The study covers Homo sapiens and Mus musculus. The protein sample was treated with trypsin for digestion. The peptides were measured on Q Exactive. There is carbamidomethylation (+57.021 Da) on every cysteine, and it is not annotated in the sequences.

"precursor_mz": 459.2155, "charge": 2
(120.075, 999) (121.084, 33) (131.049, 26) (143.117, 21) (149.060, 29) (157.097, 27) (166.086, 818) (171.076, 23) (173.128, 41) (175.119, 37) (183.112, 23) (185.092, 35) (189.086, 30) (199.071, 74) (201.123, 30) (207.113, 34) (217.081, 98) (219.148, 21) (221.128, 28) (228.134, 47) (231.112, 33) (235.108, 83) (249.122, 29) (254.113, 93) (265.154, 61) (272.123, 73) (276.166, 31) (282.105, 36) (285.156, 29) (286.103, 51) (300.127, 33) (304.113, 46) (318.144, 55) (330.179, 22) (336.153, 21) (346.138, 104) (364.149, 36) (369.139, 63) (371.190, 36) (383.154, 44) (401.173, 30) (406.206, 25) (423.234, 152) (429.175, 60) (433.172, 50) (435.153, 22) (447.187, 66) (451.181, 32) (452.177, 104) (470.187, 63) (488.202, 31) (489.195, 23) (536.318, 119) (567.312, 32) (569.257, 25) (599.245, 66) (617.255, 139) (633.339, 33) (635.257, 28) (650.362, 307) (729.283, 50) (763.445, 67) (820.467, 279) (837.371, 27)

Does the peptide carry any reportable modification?
No reportable modification.

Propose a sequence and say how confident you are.
FSESTTVF (0.98)

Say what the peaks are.
166.086	y1
207.113	a2
235.108	b2
265.154	y2
286.103	internal-SES-18
304.113	internal-SES
336.153	a3
346.138	b3-18
364.149	b3
433.172	b4-18
451.181	b4

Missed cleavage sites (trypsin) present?
Zero missed sites.

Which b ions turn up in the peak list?
b2, b3 and b4.

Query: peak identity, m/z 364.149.
That peak, m/z 364.149, is b3: the first 3 residues (FSE), charge 1+.